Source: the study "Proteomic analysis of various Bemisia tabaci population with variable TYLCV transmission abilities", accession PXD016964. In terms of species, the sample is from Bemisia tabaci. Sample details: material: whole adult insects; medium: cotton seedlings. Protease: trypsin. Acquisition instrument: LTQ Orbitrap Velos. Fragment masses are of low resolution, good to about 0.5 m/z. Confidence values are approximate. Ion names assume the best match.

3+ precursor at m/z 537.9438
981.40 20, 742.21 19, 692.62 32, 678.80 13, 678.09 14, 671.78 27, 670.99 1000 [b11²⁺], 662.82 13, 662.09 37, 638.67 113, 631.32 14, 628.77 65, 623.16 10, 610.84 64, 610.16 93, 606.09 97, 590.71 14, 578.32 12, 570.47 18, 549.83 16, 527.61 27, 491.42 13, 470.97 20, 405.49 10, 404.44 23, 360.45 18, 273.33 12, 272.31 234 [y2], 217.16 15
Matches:
  KEFKFETAPFDPR | good
Theoretical neutral mass: 1610.8093 Da
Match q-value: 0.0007
Protein's organism: Bemisia tabaci
Order not shown by the fragments: K1-D11, P12-R13